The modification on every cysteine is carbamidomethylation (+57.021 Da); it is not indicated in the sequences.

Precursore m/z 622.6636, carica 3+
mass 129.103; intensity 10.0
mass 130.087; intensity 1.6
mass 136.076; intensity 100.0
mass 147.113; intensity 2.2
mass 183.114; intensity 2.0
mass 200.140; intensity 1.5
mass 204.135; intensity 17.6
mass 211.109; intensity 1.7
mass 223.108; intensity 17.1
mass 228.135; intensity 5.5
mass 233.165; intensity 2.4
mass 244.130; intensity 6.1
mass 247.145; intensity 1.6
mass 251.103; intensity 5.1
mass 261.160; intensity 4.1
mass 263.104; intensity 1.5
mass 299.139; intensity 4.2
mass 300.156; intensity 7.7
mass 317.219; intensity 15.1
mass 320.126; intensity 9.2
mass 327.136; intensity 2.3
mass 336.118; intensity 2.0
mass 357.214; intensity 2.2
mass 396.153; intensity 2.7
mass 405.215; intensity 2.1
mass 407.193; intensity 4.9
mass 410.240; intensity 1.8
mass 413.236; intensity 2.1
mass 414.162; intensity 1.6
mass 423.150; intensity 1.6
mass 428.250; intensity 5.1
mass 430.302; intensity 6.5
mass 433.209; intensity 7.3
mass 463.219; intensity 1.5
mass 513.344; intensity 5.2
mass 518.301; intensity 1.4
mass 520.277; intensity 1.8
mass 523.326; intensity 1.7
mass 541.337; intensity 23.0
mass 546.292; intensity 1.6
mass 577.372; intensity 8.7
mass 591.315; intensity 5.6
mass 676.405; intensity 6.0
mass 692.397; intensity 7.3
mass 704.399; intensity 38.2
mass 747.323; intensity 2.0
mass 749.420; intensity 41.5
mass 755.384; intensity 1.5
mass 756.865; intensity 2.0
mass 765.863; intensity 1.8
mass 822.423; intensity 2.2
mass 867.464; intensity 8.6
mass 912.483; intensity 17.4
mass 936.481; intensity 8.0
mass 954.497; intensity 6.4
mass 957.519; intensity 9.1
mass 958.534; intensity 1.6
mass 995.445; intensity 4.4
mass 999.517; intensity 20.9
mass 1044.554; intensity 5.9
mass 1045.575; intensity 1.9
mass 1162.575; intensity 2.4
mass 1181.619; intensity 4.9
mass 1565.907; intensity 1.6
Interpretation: KDLAIYYSYGDFLLGK
Match confidence: almost certain, 99%
Could also be: -
Mods: none
Formula: C90H132N18O25
Mass error: +4.2 ppm
Intensity explained: 85%
Backbone bonds with an ion: 14 of 15
Protein: 28S rRNA (cytosine(4447)-C(5))-methyltransferase (NOP2, P46087)
Measured neutral mass: 1864.969 Da
Stretches of unproven order: K1-D2
Annotated peaks: y1 +K 147.11, y2 +G 204.14, y3 +L 317.22, y4 +L 430.30, y5 +F 577.37, y6 +D 692.40, y7 +G 749.42, y8 +Y 912.48, y9 +S 999.52, y10 +Y 1162.58, y13(2+) +AIY 755.38, b2 +KD 244.13, b3 +L 357.21, b4 +A 428.25, b5 +I 541.34, b6 +Y 704.40, b7 +Y 867.46, b8 +S 954.50, y1-H2O 129.10, y1-NH3 130.09, b4-H2O 410.24, b5-H2O 523.33, b8-H2O 936.48, a5 513.34, a6 676.41, YS-CO internal 223.11, FL-CO internal 233.17, YS internal 251.10, FL internal 261.16, DF internal 263.10, YY-CO internal 299.14, DLA internal 300.16, GDF internal 320.13, YY internal 327.14, YGD internal 336.12, SYGD internal 423.15, GDFL internal 433.21, immonium Y 136.08

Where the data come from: This one is from Homo sapiens. Conditions of this sample: treatment: SP1 motif DNA; method: label-free; digestion: trypsin and LysC. Proteins were subjected to digestion with trypsin. Fragmentation | HCD.